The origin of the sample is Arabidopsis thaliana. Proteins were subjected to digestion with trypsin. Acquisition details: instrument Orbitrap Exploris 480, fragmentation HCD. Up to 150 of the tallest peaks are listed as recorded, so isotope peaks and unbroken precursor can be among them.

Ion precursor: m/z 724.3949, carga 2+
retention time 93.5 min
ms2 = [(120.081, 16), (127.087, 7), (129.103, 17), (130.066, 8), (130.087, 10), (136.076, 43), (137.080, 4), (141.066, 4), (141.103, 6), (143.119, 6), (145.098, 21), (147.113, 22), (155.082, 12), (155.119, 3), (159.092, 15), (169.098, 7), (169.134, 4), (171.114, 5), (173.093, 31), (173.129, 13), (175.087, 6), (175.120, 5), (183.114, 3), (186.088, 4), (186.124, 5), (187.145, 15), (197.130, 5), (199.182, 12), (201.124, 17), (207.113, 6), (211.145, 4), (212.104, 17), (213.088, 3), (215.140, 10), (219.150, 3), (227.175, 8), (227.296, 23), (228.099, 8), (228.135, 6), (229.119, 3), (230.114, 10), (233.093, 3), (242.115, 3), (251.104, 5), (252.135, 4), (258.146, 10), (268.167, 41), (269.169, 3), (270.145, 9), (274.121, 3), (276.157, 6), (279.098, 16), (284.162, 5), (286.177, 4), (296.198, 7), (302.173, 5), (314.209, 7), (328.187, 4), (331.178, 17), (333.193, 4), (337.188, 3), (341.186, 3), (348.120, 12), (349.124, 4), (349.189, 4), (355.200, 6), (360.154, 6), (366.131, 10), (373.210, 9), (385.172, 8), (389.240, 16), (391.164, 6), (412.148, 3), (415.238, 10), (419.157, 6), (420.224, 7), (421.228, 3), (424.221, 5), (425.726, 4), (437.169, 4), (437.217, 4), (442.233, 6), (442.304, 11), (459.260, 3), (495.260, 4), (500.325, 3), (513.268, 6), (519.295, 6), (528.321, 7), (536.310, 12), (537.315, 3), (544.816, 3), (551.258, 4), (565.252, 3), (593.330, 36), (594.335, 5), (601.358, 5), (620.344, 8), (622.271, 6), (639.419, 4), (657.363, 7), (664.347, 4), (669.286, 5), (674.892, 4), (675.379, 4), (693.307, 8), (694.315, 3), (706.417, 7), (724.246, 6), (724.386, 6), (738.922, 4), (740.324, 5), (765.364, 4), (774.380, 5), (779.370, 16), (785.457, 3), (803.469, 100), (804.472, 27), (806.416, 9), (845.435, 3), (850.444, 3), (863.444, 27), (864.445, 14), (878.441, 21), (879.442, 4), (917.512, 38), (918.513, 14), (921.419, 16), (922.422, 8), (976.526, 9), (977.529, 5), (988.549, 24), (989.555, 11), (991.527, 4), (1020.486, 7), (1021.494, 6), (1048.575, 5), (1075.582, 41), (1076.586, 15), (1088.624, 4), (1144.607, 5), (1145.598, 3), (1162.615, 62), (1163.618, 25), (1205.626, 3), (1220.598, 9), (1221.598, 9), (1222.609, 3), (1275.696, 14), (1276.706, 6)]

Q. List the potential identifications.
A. ATLSSANPLGFLEK (99%)

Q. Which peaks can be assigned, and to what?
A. y7 at 803.469, y11 at 1162.615, y10 at 1075.582, b3-H2O at 268.167, y8 at 917.512, y5 at 593.330, b2 at 173.093, y7 M+1 at 804.472, y11 M+1 at 1163.618, y9 at 988.549, y1 at 147.113, a2 at 145.098, y1-H2O at 129.103, int. LS at 201.124, int. NP at 212.104, y3 at 389.240, immonium F at 120.081, y10 M+1 at 1076.586, int. TL-CO at 187.145, y8 M+1 at 918.513, y12 at 1275.696, int. LS-CO at 173.129, b2-H2O at 155.082, y4 at 536.310, y9 M+1 at 989.555, y2-H2O at 258.146, int. TL at 215.140, y1-NH3 at 130.087, int. PLGF at 415.238, b4 at 373.210, int. PLGFLE at 657.363, int. PLGFL at 528.321, y6 at 706.417, b5-H2O at 442.233, int. SSAN at 360.154, b4-H2O at 355.200, y2 at 276.157, int. LG-CO at 143.119, y12 M+1 at 1276.706, b6-H2O at 513.268, int. TL-H2O at 197.130, int. LG at 171.114, int. TLS at 302.173, y5 M+1 at 594.335, int. TLS-H2O at 284.162, y11-H2O at 1144.607, int. AN at 186.088, b3 at 286.177, int. PL at 211.145, int. LS-H2O at 183.114, b3-H2O M+1 at 269.169, y8^2+ at 459.260, y4 M+1 at 537.315, y7-H2O at 785.457

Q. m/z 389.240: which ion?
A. That peak, m/z 389.240, is y3: the last 3 residues (LEK), charge 1+.

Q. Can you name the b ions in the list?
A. b2, b3 and b4.